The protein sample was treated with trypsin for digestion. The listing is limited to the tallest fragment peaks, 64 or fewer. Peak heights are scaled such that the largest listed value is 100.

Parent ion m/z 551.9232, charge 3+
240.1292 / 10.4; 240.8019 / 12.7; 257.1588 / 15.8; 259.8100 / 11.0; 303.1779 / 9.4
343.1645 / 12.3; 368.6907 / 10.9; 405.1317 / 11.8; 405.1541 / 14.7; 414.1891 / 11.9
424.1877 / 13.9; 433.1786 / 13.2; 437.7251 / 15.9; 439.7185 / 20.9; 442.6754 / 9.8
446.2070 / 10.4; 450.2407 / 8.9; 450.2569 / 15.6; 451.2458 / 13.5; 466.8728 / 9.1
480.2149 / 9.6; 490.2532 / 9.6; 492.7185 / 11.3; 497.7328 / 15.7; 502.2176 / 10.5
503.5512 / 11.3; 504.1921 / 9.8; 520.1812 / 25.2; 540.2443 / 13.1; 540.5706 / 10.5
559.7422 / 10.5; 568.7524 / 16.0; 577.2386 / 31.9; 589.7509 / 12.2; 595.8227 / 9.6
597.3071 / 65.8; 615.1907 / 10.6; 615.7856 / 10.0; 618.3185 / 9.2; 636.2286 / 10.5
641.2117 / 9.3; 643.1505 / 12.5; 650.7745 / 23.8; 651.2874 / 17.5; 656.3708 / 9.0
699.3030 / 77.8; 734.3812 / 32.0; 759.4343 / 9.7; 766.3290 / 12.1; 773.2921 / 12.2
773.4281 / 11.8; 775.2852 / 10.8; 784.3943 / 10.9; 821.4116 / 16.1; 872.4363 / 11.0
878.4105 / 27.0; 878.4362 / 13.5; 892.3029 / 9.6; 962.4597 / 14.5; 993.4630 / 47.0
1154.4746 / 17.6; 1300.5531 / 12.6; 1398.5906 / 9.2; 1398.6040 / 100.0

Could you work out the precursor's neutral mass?
That works out to 1652.748 Da: (m/z − 1.00728) × 3.

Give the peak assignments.
b2 257.1588, y2 303.1779, y7 2+ 439.7185, y3 450.2407, y9 2+ 577.2386, y4 597.3071, y10 2+ 650.7745, y11 2+ 699.3030, y5 734.3812, y6 821.4116, y7 878.4362, y8 993.4630, y10 1300.5531

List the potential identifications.
KQPFC[Carbamidomethyl]DGSHFFQR (confidence 0.99)

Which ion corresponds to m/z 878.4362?
It is y7 at m/z 878.4362: the last 7 residues (GSHFFQR), charge 1+.

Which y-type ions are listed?
y2, y3, y4, y5, y6, y7, y8, y9, y10 and y11.

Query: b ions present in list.
b2.